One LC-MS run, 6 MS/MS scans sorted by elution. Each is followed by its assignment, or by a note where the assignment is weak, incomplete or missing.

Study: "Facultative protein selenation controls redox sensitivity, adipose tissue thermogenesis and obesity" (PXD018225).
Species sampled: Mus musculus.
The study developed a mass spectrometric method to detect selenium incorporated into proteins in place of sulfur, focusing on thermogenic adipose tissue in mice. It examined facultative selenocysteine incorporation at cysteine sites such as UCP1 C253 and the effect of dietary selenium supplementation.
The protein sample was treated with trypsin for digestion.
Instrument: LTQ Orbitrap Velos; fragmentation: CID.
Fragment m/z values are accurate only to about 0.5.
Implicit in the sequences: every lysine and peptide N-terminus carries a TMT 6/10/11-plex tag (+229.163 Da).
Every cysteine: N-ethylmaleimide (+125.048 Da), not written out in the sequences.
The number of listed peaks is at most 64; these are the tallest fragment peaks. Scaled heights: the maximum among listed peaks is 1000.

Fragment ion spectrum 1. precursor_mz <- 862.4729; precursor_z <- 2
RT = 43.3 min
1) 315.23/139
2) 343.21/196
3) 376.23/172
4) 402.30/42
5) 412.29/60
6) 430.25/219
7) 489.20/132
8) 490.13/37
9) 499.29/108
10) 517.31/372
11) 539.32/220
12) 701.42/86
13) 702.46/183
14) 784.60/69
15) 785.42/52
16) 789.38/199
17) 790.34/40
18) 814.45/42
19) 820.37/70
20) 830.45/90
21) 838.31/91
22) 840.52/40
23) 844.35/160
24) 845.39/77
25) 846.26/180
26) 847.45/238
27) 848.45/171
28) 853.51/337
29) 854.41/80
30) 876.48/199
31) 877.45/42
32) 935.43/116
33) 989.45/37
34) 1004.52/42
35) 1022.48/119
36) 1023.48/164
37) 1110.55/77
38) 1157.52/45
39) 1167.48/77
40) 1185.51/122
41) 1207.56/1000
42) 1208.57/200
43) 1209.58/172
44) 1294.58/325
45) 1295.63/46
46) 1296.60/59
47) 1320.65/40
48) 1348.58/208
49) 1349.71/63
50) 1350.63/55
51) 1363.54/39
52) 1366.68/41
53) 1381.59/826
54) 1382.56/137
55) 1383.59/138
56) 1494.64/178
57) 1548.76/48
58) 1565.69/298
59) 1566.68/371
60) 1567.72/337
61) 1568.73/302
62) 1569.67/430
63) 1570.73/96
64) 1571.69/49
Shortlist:
1) ISSPSFSSYYK, 0.99
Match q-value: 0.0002
Protein: DnaJ homolog subfamily C member 15 (Dnajc15, Q78YY6)
Species: Mus musculus
Neutral mass: 1722.931 Da
Ion assignments:
1) 315.23/139 a1
2) 343.21/196 b1
3) 376.23/172 y1
4) 402.30/42 a2
5) 412.29/60 b2-H2O
6) 430.25/219 b2
7) 489.20/132 a3
8) 490.13/37 unknown
9) 499.29/108 b3-H2O
10) 517.31/372 b3
11) 539.32/220 y2
12) 701.42/86 b5
13) 702.46/183 y3
14) 784.60/69 unknown
15) 785.42/52 unknown
16) 789.38/199 y4
17) 790.34/40 y4 isotope
18) 814.45/42 unknown
19) 820.37/70 a6
20) 830.45/90 b6-H2O
21) 838.31/91 unknown
22) 840.52/40 unknown
23) 844.35/160 unknown
24) 845.39/77 unknown
25) 846.26/180 unknown
26) 847.45/238 unknown
27) 848.45/171 b6
28) 853.51/337 p-H2O^2+
29) 854.41/80 unknown
30) 876.48/199 y5
31) 877.45/42 y5 isotope
32) 935.43/116 b7
33) 989.45/37 unknown
34) 1004.52/42 b8-H2O
35) 1022.48/119 b8
36) 1023.48/164 y6
37) 1110.55/77 y7
38) 1157.52/45 a9
39) 1167.48/77 b9-H2O
40) 1185.51/122 b9
41) 1207.56/1000 y8
42) 1208.57/200 y8 isotope
43) 1209.58/172 unknown
44) 1294.58/325 y9
45) 1295.63/46 y9 isotope
46) 1296.60/59 unknown
47) 1320.65/40 a10
48) 1348.58/208 b10
49) 1349.71/63 b10 isotope
50) 1350.63/55 unknown
51) 1363.54/39 y10-H2O
52) 1366.68/41 unknown
53) 1381.59/826 y10
54) 1382.56/137 y10 isotope
55) 1383.59/138 unknown
56) 1494.64/178 unknown
57) 1548.76/48 unknown
58) 1565.69/298 unknown
59) 1566.68/371 unknown
60) 1567.72/337 unknown
61) 1568.73/302 unknown
62) 1569.67/430 unknown
63) 1570.73/96 unknown
64) 1571.69/49 unknown

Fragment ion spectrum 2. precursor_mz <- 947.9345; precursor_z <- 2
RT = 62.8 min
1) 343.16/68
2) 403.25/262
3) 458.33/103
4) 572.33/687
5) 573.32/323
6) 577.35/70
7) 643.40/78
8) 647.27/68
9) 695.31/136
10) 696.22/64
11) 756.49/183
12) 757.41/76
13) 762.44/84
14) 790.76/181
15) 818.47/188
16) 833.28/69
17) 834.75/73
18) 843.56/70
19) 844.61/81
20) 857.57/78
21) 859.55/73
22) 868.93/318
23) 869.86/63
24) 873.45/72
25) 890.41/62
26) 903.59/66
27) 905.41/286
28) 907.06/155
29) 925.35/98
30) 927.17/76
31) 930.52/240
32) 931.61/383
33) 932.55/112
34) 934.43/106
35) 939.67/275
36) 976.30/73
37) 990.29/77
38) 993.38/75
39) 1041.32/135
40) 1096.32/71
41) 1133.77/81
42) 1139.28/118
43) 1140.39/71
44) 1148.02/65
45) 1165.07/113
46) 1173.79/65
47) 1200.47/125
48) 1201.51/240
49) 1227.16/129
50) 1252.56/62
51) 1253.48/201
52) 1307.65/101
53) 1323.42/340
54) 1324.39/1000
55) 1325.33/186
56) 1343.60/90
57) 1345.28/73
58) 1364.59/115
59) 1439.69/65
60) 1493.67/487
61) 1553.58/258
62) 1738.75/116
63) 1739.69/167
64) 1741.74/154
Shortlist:
1) INDALSCEYECR, 0.99
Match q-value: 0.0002
Protein: Protein FAM98B (Fam98b, Q80VD1)
Species: Mus musculus
Neutral mass: 1893.854 Da
Ion assignments:
1) 343.16/68 b1
2) 403.25/262 y2
3) 458.33/103 unknown
4) 572.33/687 b3
5) 573.32/323 b3 isotope
6) 577.35/70 unknown
7) 643.40/78 b4
8) 647.27/68 unknown
9) 695.31/136 y4
10) 696.22/64 y4 isotope
11) 756.49/183 b5
12) 757.41/76 b5 isotope
13) 762.44/84 unknown
14) 790.76/181 unknown
15) 818.47/188 unknown
16) 833.28/69 unknown
17) 834.75/73 unknown
18) 843.56/70 b6
19) 844.61/81 unknown
20) 857.57/78 unknown
21) 859.55/73 unknown
22) 868.93/318 unknown
23) 869.86/63 unknown
24) 873.45/72 unknown
25) 890.41/62 unknown
26) 903.59/66 unknown
27) 905.41/286 unknown
28) 907.06/155 unknown
29) 925.35/98 unknown
30) 927.17/76 unknown
31) 930.52/240 unknown
32) 931.61/383 unknown
33) 932.55/112 unknown
34) 934.43/106 unknown
35) 939.67/275 unknown
36) 976.30/73 unknown
37) 990.29/77 unknown
38) 993.38/75 unknown
39) 1041.32/135 unknown
40) 1096.32/71 unknown
41) 1133.77/81 unknown
42) 1139.28/118 y7
43) 1140.39/71 y7 isotope
44) 1148.02/65 unknown
45) 1165.07/113 unknown
46) 1173.79/65 unknown
47) 1200.47/125 b8
48) 1201.51/240 unknown
49) 1227.16/129 unknown
50) 1252.56/62 y8
51) 1253.48/201 unknown
52) 1307.65/101 unknown
53) 1323.42/340 y9
54) 1324.39/1000 unknown
55) 1325.33/186 unknown
56) 1343.60/90 unknown
57) 1345.28/73 unknown
58) 1364.59/115 unknown
59) 1439.69/65 unknown
60) 1493.67/487 unknown
61) 1553.58/258 unknown
62) 1738.75/116 unknown
63) 1739.69/167 unknown
64) 1741.74/154 unknown

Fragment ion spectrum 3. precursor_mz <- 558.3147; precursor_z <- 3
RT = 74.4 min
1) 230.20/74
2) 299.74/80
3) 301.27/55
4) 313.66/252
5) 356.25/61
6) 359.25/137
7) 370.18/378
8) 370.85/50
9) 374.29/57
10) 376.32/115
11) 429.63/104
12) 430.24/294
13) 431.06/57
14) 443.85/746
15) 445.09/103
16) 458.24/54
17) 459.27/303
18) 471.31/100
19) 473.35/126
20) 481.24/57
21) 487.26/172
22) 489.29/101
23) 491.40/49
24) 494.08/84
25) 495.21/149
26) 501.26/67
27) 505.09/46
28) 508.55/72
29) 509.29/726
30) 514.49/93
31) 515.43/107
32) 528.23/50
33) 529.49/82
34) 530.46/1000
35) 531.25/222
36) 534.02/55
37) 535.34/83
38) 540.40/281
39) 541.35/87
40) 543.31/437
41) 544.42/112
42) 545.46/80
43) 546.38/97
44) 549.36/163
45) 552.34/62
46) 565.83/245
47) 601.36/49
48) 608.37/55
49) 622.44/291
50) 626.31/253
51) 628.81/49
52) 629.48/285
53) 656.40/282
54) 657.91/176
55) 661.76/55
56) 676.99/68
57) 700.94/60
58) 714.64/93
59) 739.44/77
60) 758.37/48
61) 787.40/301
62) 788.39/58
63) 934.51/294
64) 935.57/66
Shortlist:
1) MQHLFMILASPR, 0.99
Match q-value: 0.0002
Protein: CDK5 regulatory subunit-associated protein 3 (Cdk5rap3, Q99LM2)
Species: Mus musculus
Neutral mass: 1671.922 Da
Ion assignments:
1) 230.20/74 unknown
2) 299.74/80 unknown
3) 301.27/55 unknown
4) 313.66/252 b3^2+
5) 356.25/61 unknown
6) 359.25/137 y3
7) 370.18/378 b4^2+
8) 370.85/50 unknown
9) 374.29/57 unknown
10) 376.32/115 unknown
11) 429.63/104 unknown
12) 430.24/294 y4
13) 431.06/57 y4 isotope
14) 443.85/746 b5^2+
15) 445.09/103 unknown
16) 458.24/54 unknown
17) 459.27/303 unknown
18) 471.31/100 b2-H2O
19) 473.35/126 unknown
20) 481.24/57 unknown
21) 487.26/172 unknown
22) 489.29/101 b2
23) 491.40/49 unknown
24) 494.08/84 unknown
25) 495.21/149 unknown
26) 501.26/67 unknown
27) 505.09/46 unknown
28) 508.55/72 unknown
29) 509.29/726 b6^2+
30) 514.49/93 unknown
31) 515.43/107 y9-H2O^2+
32) 528.23/50 unknown
33) 529.49/82 unknown
34) 530.46/1000 unknown
35) 531.25/222 unknown
36) 534.02/55 unknown
37) 535.34/83 unknown
38) 540.40/281 unknown
39) 541.35/87 unknown
40) 543.31/437 y5
41) 544.42/112 y5 isotope
42) 545.46/80 unknown
43) 546.38/97 unknown
44) 549.36/163 unknown
45) 552.34/62 unknown
46) 565.83/245 b7^2+
47) 601.36/49 unknown
48) 608.37/55 b3-H2O
49) 622.44/291 b8^2+
50) 626.31/253 b3
51) 628.81/49 unknown
52) 629.48/285 unknown
53) 656.40/282 y6
54) 657.91/176 b9^2+
55) 661.76/55 unknown
56) 676.99/68 unknown
57) 700.94/60 unknown
58) 714.64/93 unknown
59) 739.44/77 b4
60) 758.37/48 unknown
61) 787.40/301 y7
62) 788.39/58 y7 isotope
63) 934.51/294 y8
64) 935.57/66 y8 isotope

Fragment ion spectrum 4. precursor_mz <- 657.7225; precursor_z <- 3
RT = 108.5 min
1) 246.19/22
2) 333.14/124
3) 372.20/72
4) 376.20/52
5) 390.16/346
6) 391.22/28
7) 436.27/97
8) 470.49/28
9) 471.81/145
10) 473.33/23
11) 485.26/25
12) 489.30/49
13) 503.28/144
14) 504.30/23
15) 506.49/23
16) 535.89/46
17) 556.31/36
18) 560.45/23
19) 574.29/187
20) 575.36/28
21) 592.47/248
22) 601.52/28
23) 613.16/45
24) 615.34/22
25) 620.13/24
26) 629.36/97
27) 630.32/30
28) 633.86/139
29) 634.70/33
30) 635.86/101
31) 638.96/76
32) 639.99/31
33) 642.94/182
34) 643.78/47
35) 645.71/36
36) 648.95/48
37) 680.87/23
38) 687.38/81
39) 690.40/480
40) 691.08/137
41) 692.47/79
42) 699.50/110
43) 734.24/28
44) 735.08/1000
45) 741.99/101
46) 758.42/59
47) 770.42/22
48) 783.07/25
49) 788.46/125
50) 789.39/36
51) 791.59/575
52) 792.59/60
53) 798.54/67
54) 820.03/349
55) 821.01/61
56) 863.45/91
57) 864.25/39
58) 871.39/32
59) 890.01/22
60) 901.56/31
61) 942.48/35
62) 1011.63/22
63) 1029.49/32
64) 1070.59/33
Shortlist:
1) LSEAQLAQLTLALGSAR, 0.99
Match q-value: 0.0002
Protein: Sphingomyelin phosphodiesterase 4 (Smpd4, Q6ZPR5)
Species: Mus musculus
Neutral mass: 1970.146 Da
Ion assignments:
1) 246.19/22 y2
2) 333.14/124 y3
3) 372.20/72 y4-H2O
4) 376.20/52 unknown
5) 390.16/346 y4
6) 391.22/28 y4 isotope
7) 436.27/97 b6^2+
8) 470.49/28 unknown
9) 471.81/145 b7^2+
10) 473.33/23 unknown
11) 485.26/25 y5-H2O
12) 489.30/49 unknown
13) 503.28/144 y5
14) 504.30/23 y5 isotope
15) 506.49/23 unknown
16) 535.89/46 b8^2+
17) 556.31/36 y6-H2O
18) 560.45/23 unknown
19) 574.29/187 y6
20) 575.36/28 y6 isotope
21) 592.47/248 b9^2+
22) 601.52/28 unknown
23) 613.16/45 unknown
24) 615.34/22 unknown
25) 620.13/24 unknown
26) 629.36/97 unknown
27) 630.32/30 unknown
28) 633.86/139 b10-H2O^2+
29) 634.70/33 unknown
30) 635.86/101 unknown
31) 638.96/76 unknown
32) 639.99/31 unknown
33) 642.94/182 b10^2+
34) 643.78/47 unknown
35) 645.71/36 unknown
36) 648.95/48 unknown
37) 680.87/23 unknown
38) 687.38/81 y7
39) 690.40/480 b11-H2O^2+
40) 691.08/137 unknown
41) 692.47/79 unknown
42) 699.50/110 b11^2+
43) 734.24/28 unknown
44) 735.08/1000 b12^2+
45) 741.99/101 unknown
46) 758.42/59 b5
47) 770.42/22 y8-H2O
48) 783.07/25 unknown
49) 788.46/125 y8
50) 789.39/36 y8 isotope
51) 791.59/575 b13^2+
52) 792.59/60 unknown
53) 798.54/67 unknown
54) 820.03/349 b14^2+
55) 821.01/61 unknown
56) 863.45/91 b15^2+
57) 864.25/39 unknown
58) 871.39/32 b6
59) 890.01/22 unknown
60) 901.56/31 y9
61) 942.48/35 b7
62) 1011.63/22 unknown
63) 1029.49/32 y10
64) 1070.59/33 b8

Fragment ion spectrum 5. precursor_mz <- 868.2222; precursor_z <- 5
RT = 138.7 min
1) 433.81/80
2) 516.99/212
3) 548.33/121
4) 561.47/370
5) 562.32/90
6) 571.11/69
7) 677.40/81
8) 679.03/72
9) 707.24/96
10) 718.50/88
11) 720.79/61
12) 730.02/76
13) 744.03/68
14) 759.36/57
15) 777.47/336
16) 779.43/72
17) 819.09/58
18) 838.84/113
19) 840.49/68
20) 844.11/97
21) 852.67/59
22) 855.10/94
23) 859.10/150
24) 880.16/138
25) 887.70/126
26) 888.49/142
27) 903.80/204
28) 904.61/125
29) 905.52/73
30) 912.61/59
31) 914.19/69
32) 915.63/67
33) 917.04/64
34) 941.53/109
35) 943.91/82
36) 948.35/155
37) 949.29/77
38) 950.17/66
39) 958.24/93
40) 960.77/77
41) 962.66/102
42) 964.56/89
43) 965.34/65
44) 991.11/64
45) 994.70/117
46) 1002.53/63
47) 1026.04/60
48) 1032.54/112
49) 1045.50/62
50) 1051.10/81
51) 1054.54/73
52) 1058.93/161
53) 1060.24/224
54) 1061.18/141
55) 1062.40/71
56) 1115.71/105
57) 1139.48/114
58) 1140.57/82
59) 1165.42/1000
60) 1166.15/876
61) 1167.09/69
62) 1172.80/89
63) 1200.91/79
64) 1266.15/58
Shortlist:
1) QAIDDDCNQTGQMTAGLLDWPQGTFASQVTLEGDK, 0.60
Neutral mass: 4336.075 Da
Ion assignments:
1) 433.81/80 unknown
2) 516.99/212 unknown
3) 548.33/121 y3
4) 561.47/370 unknown
5) 562.32/90 unknown
6) 571.11/69 unknown
7) 677.40/81 y4
8) 679.03/72 unknown
9) 707.24/96 unknown
10) 718.50/88 unknown
11) 720.79/61 unknown
12) 730.02/76 unknown
13) 744.03/68 unknown
14) 759.36/57 unknown
15) 777.47/336 unknown
16) 779.43/72 unknown
17) 819.09/58 unknown
18) 838.84/113 unknown
19) 840.49/68 unknown
20) 844.11/97 unknown
21) 852.67/59 unknown
22) 855.10/94 unknown
23) 859.10/150 unknown
24) 880.16/138 unknown
25) 887.70/126 b6
26) 888.49/142 unknown
27) 903.80/204 unknown
28) 904.61/125 unknown
29) 905.52/73 unknown
30) 912.61/59 unknown
31) 914.19/69 unknown
32) 915.63/67 unknown
33) 917.04/64 unknown
34) 941.53/109 unknown
35) 943.91/82 unknown
36) 948.35/155 unknown
37) 949.29/77 unknown
38) 950.17/66 unknown
39) 958.24/93 unknown
40) 960.77/77 unknown
41) 962.66/102 unknown
42) 964.56/89 unknown
43) 965.34/65 unknown
44) 991.11/64 unknown
45) 994.70/117 unknown
46) 1002.53/63 unknown
47) 1026.04/60 unknown
48) 1032.54/112 unknown
49) 1045.50/62 unknown
50) 1051.10/81 unknown
51) 1054.54/73 unknown
52) 1058.93/161 unknown
53) 1060.24/224 unknown
54) 1061.18/141 unknown
55) 1062.40/71 unknown
56) 1115.71/105 b7 or b18^2+
57) 1139.48/114 unknown
58) 1140.57/82 unknown
59) 1165.42/1000 unknown
60) 1166.15/876 unknown
61) 1167.09/69 unknown
62) 1172.80/89 unknown
63) 1200.91/79 unknown
64) 1266.15/58 unknown

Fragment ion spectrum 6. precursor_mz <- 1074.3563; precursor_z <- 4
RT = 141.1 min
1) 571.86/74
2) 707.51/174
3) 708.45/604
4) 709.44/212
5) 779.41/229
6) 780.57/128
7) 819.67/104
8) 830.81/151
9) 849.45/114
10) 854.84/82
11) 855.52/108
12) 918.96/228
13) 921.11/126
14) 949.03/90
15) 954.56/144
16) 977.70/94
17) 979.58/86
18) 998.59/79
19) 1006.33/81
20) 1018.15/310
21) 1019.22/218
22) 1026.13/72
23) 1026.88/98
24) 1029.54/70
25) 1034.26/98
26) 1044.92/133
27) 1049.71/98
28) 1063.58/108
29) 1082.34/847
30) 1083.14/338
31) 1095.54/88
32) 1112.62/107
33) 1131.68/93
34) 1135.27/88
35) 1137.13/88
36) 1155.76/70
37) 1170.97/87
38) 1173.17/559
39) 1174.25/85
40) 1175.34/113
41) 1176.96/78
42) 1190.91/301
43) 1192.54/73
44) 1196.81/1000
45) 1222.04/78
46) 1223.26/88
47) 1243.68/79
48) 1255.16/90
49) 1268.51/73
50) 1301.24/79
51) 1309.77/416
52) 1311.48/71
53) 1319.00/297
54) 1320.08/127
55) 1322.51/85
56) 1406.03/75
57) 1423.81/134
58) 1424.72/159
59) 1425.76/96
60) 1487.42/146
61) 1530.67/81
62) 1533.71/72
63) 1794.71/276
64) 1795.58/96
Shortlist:
1) KPGILGDSPLGTLQAGAQPSNSLLGELSAGGGLAPELPPR, 0.90
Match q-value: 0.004
Neutral mass: 4293.396 Da
Ion assignments:
1) 571.86/74 unknown
2) 707.51/174 unknown
3) 708.45/604 y6
4) 709.44/212 y6 isotope
5) 779.41/229 y7
6) 780.57/128 y7 isotope
7) 819.67/104 unknown
8) 830.81/151 unknown
9) 849.45/114 unknown
10) 854.84/82 b13^2+ or b4
11) 855.52/108 unknown
12) 918.96/228 unknown
13) 921.11/126 unknown
14) 949.03/90 unknown
15) 954.56/144 b15^2+
16) 977.70/94 unknown
17) 979.58/86 unknown
18) 998.59/79 unknown
19) 1006.33/81 y10
20) 1018.15/310 y21^2+ or b17^2+
21) 1019.22/218 unknown
22) 1026.13/72 unknown
23) 1026.88/98 unknown
24) 1029.54/70 unknown
25) 1034.26/98 unknown
26) 1044.92/133 unknown
27) 1049.71/98 unknown
28) 1063.58/108 y11
29) 1082.34/847 b18^2+
30) 1083.14/338 unknown
31) 1095.54/88 unknown
32) 1112.62/107 unknown
33) 1131.68/93 unknown
34) 1135.27/88 unknown
35) 1137.13/88 unknown
36) 1155.76/70 unknown
37) 1170.97/87 unknown
38) 1173.17/559 unknown
39) 1174.25/85 unknown
40) 1175.34/113 unknown
41) 1176.96/78 unknown
42) 1190.91/301 unknown
43) 1192.54/73 unknown
44) 1196.81/1000 unknown
45) 1222.04/78 unknown
46) 1223.26/88 unknown
47) 1243.68/79 unknown
48) 1255.16/90 unknown
49) 1268.51/73 unknown
50) 1301.24/79 unknown
51) 1309.77/416 unknown
52) 1311.48/71 unknown
53) 1319.00/297 unknown
54) 1320.08/127 unknown
55) 1322.51/85 b23-H2O^2+
56) 1406.03/75 unknown
57) 1423.81/134 unknown
58) 1424.72/159 unknown
59) 1425.76/96 unknown
60) 1487.42/146 unknown
61) 1530.67/81 unknown
62) 1533.71/72 unknown
63) 1794.71/276 unknown
64) 1795.58/96 unknown